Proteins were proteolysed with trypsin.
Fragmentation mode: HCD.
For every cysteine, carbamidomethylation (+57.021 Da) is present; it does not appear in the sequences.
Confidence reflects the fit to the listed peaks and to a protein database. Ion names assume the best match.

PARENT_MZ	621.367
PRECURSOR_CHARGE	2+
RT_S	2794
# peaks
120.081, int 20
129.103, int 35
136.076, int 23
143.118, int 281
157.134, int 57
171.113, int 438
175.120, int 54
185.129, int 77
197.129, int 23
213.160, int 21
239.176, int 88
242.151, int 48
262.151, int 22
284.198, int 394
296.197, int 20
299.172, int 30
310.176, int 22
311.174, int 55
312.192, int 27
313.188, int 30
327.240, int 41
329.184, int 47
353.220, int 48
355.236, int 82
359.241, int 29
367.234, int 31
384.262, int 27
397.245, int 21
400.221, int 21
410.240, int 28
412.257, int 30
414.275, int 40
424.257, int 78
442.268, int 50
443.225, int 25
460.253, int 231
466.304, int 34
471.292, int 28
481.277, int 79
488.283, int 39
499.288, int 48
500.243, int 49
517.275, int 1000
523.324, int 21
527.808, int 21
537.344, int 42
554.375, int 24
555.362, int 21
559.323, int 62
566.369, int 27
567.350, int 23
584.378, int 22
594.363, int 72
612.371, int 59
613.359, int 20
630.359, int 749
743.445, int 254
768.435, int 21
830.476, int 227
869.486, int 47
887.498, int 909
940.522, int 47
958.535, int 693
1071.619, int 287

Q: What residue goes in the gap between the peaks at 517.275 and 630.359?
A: Peak-to-peak difference 113.084; matches leucine or isoleucine (L/I), residue mass 113.084.

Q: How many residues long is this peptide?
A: Its length is 13 residues.

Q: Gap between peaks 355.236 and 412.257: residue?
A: The residue mass of glycine (G) is 57.021, which matches the gap of 57.021.

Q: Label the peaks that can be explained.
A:
m/z 175.12: y1 +R
m/z 262.15: y2 +S
m/z 460.25: y4 +PT
m/z 517.28: y5 +G
m/z 630.36: y6 +L
m/z 743.45: y7 +L
m/z 830.48: y8 +S
m/z 887.50: y9 +G
m/z 958.54: y10 +A
m/z 1071.62: y11 +L
m/z 171.11: b2 +AV
m/z 284.20: b3 +L
m/z 355.24: b4 +A
m/z 412.26: b5 +G
m/z 499.29: b6 +S
m/z 612.37: b7 +L
m/z 443.23: y4-NH3
m/z 500.24: y5-NH3
m/z 869.49: y9-H2O
m/z 940.52: y10-H2O
m/z 481.28: b6-H2O
m/z 594.36: b7-H2O
m/z 143.12: a2
m/z 327.24: a4
m/z 384.26: a5
m/z 471.29: a6
m/z 584.38: a7
m/z 157.13: int. LA-CO
m/z 185.13: int. LA
m/z 213.16: int. VL
m/z 242.15: int. LAG
m/z 329.18: int. LAGS

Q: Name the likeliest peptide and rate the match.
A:
* AVLAGSLLGPTSR, 99%

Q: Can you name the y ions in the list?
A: y1, y2, y4, y5, y6, y7, y8, y9, y10 and y11.

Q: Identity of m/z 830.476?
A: m/z 830.476 corresponds to y8, i.e. the last 8 residues (SLLGPTSR), charge 1+.

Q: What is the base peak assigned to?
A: The identity of the m/z 517.275 peak is y5: the last 5 residues (GPTSR), charge 1+.

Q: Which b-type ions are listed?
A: b2, b3, b4, b5, b6 and b7.